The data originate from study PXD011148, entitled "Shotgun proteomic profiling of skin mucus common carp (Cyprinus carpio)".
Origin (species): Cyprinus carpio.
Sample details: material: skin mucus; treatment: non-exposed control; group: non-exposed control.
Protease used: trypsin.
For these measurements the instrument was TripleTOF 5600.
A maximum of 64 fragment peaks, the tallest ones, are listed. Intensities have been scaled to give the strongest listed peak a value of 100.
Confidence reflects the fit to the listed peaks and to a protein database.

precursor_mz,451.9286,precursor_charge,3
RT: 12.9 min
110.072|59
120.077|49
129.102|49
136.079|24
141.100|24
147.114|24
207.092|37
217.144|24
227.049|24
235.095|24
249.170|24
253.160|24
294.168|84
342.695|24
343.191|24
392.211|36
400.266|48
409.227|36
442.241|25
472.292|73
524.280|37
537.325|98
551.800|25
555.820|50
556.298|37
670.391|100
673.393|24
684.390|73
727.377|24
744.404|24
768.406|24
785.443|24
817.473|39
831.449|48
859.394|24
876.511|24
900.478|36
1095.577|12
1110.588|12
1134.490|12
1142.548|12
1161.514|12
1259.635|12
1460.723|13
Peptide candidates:
#1 IRTTPTFHRPK | very high, 99%
Molecular formula: C61H100N20O15 | Theoretical neutral mass: 1352.7677 Da | Mass error: -2.8 ppm | Explained intensity: 53% | Precursor neutral mass: 1352.764 Da | Order not fixed by the main ion series: I1-T4
Matched peaks: 147.114 y1, 400.266 y3, 537.325 y4, 684.390 y5, 342.695 y5²⁺, 785.443 y6, 472.292 b4, 670.391 b6, 817.473 b7, 409.227 b7²⁺, 555.820 b9²⁺, 129.102 y1-H2O, 768.406 y6-NH3, 294.168 int HR, 110.072 imm(H)